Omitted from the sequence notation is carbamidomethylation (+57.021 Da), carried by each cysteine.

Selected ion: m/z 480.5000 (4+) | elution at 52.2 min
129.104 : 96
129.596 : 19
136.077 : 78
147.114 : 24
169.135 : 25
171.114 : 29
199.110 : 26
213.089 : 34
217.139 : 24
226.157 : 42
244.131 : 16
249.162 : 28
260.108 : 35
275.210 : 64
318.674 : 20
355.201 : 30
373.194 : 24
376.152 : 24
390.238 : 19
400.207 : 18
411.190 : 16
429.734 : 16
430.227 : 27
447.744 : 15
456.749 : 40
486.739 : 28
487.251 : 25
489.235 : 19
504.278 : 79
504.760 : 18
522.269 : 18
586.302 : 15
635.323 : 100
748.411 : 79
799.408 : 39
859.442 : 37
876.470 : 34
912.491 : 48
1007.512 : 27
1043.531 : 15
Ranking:
1. PKPTPDYLMQLMNDKK | 90%
PTMs: none | Formula: C85H139N21O25S2 | Calculated monoisotopic mass: 1917.9692 Da | Error: +0.9 ppm | Protein: KH domain-containing RNA-binding protein QKI (QKI, Q96PU8) | Location: 11-26 | Precursor neutral mass: 1917.971 Da | Order not shown by the fragments: P1-K2, P3-D6
Fragment matches:
- y1+ +K, 147.114
- y2+ +K, 275.210
- y3+ +D, 390.238
- y4+ +N, 504.278
- y5+ +M, 635.323
- y6+ +L, 748.411
- y7+ +Q, 876.470
- y8+ +M, 1007.512
- b2+ +PK, 226.157
- b6++, 318.674
- b7+ +Y, 799.408
- b7++, 400.207
- b8+ +L, 912.491
- b8++, 456.749
- b9+ +M, 1043.531
- b9++, 522.269
- b10++ +Q, 586.302
- y1-H2O+, 129.104
- y2-NH3++, 129.596
- y4-NH3+, 487.251
- y4-NH3++, 244.131
- y7-NH3+, 859.442
- y7-H2O++, 429.734
- y7-NH3++, 430.227
- b8-H2O++, 447.744
- int(PT-CO), 171.114
- int(PT), 199.110
- int(PD), 213.089
- int(MQ), 260.108
- int(LMQ), 373.194
- int(PDY), 376.152
- int(PTPD), 411.190
- int(PDYL), 489.235
- imm Y, 136.077

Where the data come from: The sample was prepared from Homo sapiens. Protein cleavage by trypsin. Fragmentation used: HCD.